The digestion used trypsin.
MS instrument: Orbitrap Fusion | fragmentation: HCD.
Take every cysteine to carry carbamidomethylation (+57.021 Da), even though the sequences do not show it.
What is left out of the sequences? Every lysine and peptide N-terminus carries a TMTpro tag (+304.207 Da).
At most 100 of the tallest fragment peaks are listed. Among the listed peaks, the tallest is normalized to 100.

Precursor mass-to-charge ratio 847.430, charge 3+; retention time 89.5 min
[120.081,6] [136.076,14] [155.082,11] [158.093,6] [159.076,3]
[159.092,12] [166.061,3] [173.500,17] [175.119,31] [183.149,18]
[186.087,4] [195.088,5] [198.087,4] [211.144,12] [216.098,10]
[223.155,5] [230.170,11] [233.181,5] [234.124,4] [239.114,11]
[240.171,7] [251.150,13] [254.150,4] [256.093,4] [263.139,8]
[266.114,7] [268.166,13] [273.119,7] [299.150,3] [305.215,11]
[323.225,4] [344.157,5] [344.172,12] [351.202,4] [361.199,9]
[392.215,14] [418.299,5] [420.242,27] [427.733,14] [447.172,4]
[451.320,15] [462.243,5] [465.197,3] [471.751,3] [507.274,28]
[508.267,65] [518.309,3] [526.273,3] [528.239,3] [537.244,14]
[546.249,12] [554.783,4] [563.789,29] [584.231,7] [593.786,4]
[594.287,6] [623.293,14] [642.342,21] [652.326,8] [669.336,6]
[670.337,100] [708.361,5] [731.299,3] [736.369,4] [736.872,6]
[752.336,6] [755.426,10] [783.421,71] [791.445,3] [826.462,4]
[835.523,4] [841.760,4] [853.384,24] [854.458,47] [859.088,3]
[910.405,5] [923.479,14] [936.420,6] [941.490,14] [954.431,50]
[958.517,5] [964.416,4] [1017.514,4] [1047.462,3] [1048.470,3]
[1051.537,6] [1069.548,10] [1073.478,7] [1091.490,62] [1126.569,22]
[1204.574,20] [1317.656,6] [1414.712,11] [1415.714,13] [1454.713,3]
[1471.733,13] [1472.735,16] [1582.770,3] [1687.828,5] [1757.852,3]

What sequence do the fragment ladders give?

The precursor is at m/z 847.430, its charge is 3+, and its neutral mass is 2539.268 Da.

From a start of water plus a proton (19.018), the y ions read from the C-terminal end:
y1 175.119: +156.101 = R
y2 361.199: +186.080 = W
y3 508.267: +147.068 = F
y4 623.293: +115.026 = D
y5 752.336: +129.043 = E
y6 853.384: +101.048 = T
y7 954.431: +101.047 = T
y8 1091.490: +137.059 = H
y9 1204.574: +113.084 = L/I
y10 1317.656: +113.082 = L/I
y11 1414.712: +97.056 = P
y12 1471.733: +57.021 = G
y? 1757.852: +286.119 = a gap, left open
Step from the final y ion to the whole peptide (MH+): 782.42 = a gap, left open

b ladder (N-terminus first), start = proton (1.007):
b1 420.242: +419.235 = D with the terminal +304.21
b2 507.274: +87.032 = S
b3 670.337: +163.063 = Y
b4 783.421: +113.084 = L/I
b5 854.458: +71.037 = A
b6 941.490: +87.032 = S
b7 1069.548: +128.058 = Q
b8 1126.569: +57.021 = G

Matched peptide: DSYIASQGPLLHTTEDFWR. Calculated mass: 2539.267 Da. Telling L from I takes more than these masses.

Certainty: almost certain
Explained peaks: 175.119 y1 | 361.199 y2 | 508.267 y3 | 623.293 y4 | 752.336 y5 | 853.384 y6 | 954.431 y7 | 1091.490 y8 | 546.249 y8++ | 1204.574 y9 | 1317.656 y10 | 1414.712 y11 | 1471.733 y12 | 736.369 y12++ | 1757.852 y15 | 1017.514 y17++ | 420.242 b1 | 507.274 b2 | 670.337 b3 | 783.421 b4 | 854.458 b5 | 941.490 b6 | 1069.548 b7 | 1126.569 b8 | 158.093 y1-NH3 | 344.172 y2-NH3 | 936.420 y7-H2O | 1073.478 y8-H2O | 537.244 y8-H2O++ | 593.786 y9-H2O++ | 1454.713 y12-NH3 | 1582.770 y13-NH3 | 652.326 b3-H2O | 923.479 b6-H2O | 1051.537 b7-H2O | 642.342 a3 | 755.426 a4 | 826.462 a5 | 841.760 precursor-NH3+++ | 155.082 internal-GP | 159.076 internal-AS | 183.149 internal-PL-CO | 186.087 internal-QG | 198.087 internal-SQ-H2O | 211.144 internal-PL | 216.098 internal-SQ | 223.155 internal-LH-CO | 239.114 internal-HT | 251.150 internal-LH | 268.166 internal-GPL | 273.119 internal-SQG | 344.157 internal-ASQG | 447.172 internal-TTED | 120.081 imm(F) | 136.076 imm(Y) | 159.092 imm(W) | 305.215 cleaved tag | 736.872 y12++ 13C | 1415.714 y11 13C | 1472.735 y12 13C